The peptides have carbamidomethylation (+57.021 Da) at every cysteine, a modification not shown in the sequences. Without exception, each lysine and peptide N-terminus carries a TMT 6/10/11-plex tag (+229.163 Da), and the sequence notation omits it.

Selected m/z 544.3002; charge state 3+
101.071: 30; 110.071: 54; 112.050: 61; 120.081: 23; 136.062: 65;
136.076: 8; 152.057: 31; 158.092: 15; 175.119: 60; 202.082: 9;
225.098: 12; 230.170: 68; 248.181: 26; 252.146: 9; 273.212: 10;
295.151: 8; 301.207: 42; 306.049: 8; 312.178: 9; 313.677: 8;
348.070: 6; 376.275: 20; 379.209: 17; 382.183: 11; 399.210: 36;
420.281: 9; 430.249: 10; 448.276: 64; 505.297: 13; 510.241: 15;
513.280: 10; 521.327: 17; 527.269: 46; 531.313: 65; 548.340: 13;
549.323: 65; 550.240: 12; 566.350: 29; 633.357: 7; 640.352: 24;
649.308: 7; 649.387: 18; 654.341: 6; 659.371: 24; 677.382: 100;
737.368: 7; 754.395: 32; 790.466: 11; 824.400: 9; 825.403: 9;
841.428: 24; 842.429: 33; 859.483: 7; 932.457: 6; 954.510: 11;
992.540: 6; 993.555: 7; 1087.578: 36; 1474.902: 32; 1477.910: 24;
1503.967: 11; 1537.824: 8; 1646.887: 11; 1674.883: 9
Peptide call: AFTQLSNLQSHR
Confidence: near certain, 99%
Lower-ranked matches: n/a
Modified residues: only the fixed ones
Chemical formula: C68[13C]4H116N21[15N]O21
Calculated monoisotopic mass: 1629.8790 Da
Error: -0.1 ppm
Explained intensity: 63%
Bonds covered: 11 of 11
Protein match: Zinc finger protein 384 (ZNF384, Q8TF68)
Species: Homo sapiens
Measured neutral mass: 1629.879 Da
Stretches of unproven order: none
Fragment ions:
y1 175.119
y2 312.178
y3 399.210
y4 527.269
y5 640.352
y6 754.395
y7 841.428
y8 954.510
b1 301.207
b2 448.276
b3 549.323
b4 677.382
b5 790.466
y1-NH3 158.092
y2-NH3 295.151
y3-NH3 382.183
y4-NH3 510.241
y6-NH3 737.368
y7-NH3 824.400
b3-H2O 531.313
b4-H2O 659.371
b6-H2O 859.483
a1 273.212
a2 420.281
a3 521.327
a4 649.387
internal-SN 202.082
internal-SH 225.098
immonium Q 101.071
immonium H 110.071
immonium F 120.081
tag ion 230.170
y7-NH3 iso1 825.403

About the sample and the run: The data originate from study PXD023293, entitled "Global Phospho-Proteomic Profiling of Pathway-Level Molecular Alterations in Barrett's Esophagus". The sample material stems from Homo sapiens. Sample details: material: esophageal biopsy; multiplexed: Barrett's esophagus, paired adjacent normal and non-Barrett's control biopsies. Enzymatic digestion was performed using trypsin. Instrument = Q Exactive HF-X. These are deconvoluted peaks, so an ion of higher charge, the precursor included, can appear at its 1+ m/z.